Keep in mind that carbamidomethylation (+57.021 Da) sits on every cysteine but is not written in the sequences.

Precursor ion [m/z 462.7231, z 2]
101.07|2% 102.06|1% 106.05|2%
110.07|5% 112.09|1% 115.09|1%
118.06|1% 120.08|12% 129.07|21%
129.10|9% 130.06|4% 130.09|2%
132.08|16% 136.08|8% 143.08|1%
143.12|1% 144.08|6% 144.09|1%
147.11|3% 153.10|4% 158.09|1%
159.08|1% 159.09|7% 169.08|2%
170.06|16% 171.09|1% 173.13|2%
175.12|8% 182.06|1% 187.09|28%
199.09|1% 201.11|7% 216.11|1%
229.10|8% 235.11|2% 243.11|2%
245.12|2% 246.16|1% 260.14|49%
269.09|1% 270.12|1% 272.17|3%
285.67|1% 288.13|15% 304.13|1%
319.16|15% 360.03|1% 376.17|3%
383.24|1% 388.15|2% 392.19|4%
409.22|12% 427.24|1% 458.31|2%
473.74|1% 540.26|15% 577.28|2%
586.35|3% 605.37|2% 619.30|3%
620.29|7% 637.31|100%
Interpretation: TWPMFSR (confidence 98%)
PTMs: none | Precursor mass error: -0.8 ppm | Cleavages seen: 4 of 6 | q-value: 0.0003 | Protein: Sucrase-isomaltase, intestinal (Mgam, A0A571BF69) | Protein positions: 256-262 | Neutral mass: 923.432 Da | Order not shown by the fragments: T1-W2, F5-S6
Identified fragments:
101.07|2%[none] 102.06|1%[none] 106.05|2%[none]
110.07|5%[none] 112.09|1%[immonium R-NH3] 115.09|1%[none]
118.06|1%[none] 120.08|12%[immonium F] 129.07|21%[none]
129.10|9%[none] 130.06|4%[none] 130.09|2%[none]
132.08|16%[none] 136.08|8%[none] 143.08|1%[none]
143.12|1%[none] 144.08|6%[none] 144.09|1%[none]
147.11|3%[none] 153.10|4%[none] 158.09|1%[y1-NH3]
159.08|1%[none] 159.09|7%[immonium W] 169.08|2%[none]
170.06|16%[none] 171.09|1%[none] 173.13|2%[none]
175.12|8%[y1] 182.06|1%[none] 187.09|28%[none]
199.09|1%[none] 201.11|7%[internal PM-CO] 216.11|1%[none]
229.10|8%[internal PM] 235.11|2%[internal FS] 243.11|2%[none]
245.12|2%[y2-NH3] 246.16|1%[none] 260.14|49%[a2]
269.09|1%[none] 270.12|1%[b2-H2O] 272.17|3%[none]
285.67|1%[none] 288.13|15%[b2] 304.13|1%[none]
319.16|15%[y5++] 360.03|1%[none] 376.17|3%[internal PMF]
383.24|1%[none] 388.15|2%[none] 392.19|4%[y3-NH3]
409.22|12%[y3] 427.24|1%[none] 458.31|2%[none]
473.74|1%[none] 540.26|15%[y4] 577.28|2%[none]
586.35|3%[none] 605.37|2%[none] 619.30|3%[y5-H2O]
620.29|7%[y5-NH3] 637.31|100%[y5]

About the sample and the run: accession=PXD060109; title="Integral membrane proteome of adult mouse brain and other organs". The sample derives from Mus musculus. Experimental condition: genotype: wild type; material: intestine; extract: integral membrane fraction (carbonate-extracted); time: adult. The digesting enzyme was trypsin.